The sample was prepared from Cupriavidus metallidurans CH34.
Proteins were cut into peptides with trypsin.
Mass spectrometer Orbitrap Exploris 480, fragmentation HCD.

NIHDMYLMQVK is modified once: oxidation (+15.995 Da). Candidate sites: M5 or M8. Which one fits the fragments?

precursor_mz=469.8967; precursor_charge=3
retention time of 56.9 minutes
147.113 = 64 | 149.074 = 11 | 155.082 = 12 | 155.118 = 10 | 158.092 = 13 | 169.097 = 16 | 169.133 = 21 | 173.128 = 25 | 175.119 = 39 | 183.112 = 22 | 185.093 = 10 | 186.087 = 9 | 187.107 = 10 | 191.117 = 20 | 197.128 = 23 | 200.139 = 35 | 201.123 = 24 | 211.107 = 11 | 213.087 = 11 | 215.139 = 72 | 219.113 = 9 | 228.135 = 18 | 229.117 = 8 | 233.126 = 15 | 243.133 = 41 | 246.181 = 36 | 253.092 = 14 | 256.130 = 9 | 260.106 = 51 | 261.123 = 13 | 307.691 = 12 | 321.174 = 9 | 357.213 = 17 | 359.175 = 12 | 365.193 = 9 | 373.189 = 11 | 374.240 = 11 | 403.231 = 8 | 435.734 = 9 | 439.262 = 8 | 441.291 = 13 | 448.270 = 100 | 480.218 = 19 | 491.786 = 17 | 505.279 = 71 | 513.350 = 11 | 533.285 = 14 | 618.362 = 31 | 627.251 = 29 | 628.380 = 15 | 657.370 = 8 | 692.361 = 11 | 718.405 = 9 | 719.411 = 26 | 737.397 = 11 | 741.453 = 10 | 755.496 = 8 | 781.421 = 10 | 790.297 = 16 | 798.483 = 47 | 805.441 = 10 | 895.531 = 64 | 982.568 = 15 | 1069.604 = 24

Judged by y4 at 505.279, y5 at 618.362 and b5 at 627.251, the fit is to M5 and not to M8. Modified at M5: NIHDM(ox)YLMQVK.

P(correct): 99%
Peaks accounted for: 147.113: y1; 200.139: a2; 211.107: b2-NH3; 228.135: b2; 246.181: y2; 357.213: y3-NH3; 359.175: MQV internal; 365.193: b3; 373.189: LMQ internal; 374.240: y3; 480.218: b4; 505.279: y4; 618.362: y5; 627.251: b5; 781.421: y6